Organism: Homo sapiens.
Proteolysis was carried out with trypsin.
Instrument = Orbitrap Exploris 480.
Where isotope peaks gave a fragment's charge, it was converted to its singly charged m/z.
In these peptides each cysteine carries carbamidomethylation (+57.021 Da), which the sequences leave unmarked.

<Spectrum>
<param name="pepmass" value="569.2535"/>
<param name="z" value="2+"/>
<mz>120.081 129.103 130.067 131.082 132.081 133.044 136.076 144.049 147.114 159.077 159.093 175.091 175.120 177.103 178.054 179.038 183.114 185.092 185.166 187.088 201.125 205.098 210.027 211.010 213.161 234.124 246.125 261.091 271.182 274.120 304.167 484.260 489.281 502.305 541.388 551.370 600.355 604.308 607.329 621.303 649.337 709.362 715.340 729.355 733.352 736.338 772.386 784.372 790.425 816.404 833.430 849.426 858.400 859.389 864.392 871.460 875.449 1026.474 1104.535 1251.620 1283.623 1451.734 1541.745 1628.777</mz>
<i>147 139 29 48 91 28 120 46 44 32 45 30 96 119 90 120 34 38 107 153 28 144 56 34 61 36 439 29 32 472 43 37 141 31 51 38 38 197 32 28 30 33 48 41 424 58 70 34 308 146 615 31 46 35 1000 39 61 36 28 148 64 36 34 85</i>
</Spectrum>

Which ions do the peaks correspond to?
y1 +R at 175.120; y4 +SLN at 489.281; y5 +D at 604.308; y6 +E at 733.352; y7 +M at 864.392; b2 +SW at 274.120; y6-H2O at 715.340; a2 at 246.125; int. SL-H2O at 183.114; int. SL at 201.125; int. ME at 261.091; imm. W at 159.093

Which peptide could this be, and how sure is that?
SWMEDSLNR
Confidence: secure

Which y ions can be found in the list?
y1, y4, y5, y6 and y7.

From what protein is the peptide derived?
Cytoplasmic polyadenylation element-binding protein 4 (CPEB4, Q17RY0), residues 359 to 367.

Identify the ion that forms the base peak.
The ion observed at m/z 864.392 is y7. It represents the last 7 residues (MEDSLNR), charge 1+.